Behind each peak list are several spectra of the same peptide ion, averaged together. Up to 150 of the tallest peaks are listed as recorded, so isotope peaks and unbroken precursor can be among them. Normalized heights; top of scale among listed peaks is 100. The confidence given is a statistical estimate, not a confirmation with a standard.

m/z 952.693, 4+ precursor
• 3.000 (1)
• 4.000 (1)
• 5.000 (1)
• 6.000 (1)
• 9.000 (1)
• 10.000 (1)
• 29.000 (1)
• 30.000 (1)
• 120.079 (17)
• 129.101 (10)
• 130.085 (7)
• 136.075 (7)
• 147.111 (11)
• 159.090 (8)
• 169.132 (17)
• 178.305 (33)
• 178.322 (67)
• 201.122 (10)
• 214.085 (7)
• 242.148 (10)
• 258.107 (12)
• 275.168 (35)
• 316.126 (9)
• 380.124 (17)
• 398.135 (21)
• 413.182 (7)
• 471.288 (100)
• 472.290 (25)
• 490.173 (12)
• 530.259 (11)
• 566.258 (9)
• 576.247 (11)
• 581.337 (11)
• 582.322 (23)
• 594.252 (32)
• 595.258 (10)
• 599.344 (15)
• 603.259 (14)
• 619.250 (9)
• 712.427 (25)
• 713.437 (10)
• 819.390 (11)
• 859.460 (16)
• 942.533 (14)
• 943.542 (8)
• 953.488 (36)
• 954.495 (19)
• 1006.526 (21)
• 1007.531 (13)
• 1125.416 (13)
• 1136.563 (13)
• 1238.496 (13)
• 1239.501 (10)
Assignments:
* 147.11 = y(1)+ +K
* 275.17 = y(3)+ +GA
* 471.29 = y(5)+ +PV
* 599.34 = y(6)+ +Q
* 712.43 = y(7)+ +I
* 859.46 = y(8)+ +M(ox)
* 1006.53 = y(9)+ +F
* 398.14 = b(3)+ +YSM(ox)
* 594.25 = b(5)+ +PV
* 129.10 = y(1)-H2O+
* 130.09 = y(1)-NH3+
* 201.12 = y(2)-NH3+
* 582.32 = y(6)-NH3+
* 942.53 = y(9)-CH4SO+
* 380.12 = b(3)-H2O+
* 530.26 = b(5)-CH4SO+
* 576.25 = b(5)-H2O+
* 566.26 = a(5)+
* 242.15 = internal-IQ
* 258.11 = internal-QE
* 490.17 = internal-PMM(ox)N
* 603.26 = internal-PMM(ox)NI
* 120.08 = immonium F
* 136.08 = immonium Y
* 472.29 = y(5)+ iso1
* 595.26 = b(5)+ iso1
* 713.44 = y(7)+ iso1
* 943.54 = y(9)-CH4SO+ iso1
* 1007.53 = y(9)+ iso1
Top hit: YSM(ox)PVPMM(ox)NIINGGEHADNNVDIQEFM(ox)IQPVGAK (0.50); YSM(ox)PVPM(ox)MNIINGGEHADNNVDIQEFM(ox)IQPVGAK (0.40)
Protein match: Enolase (eno, P0A6P9)

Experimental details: Sample organism: Escherichia coli. Fragmentation used: HCD.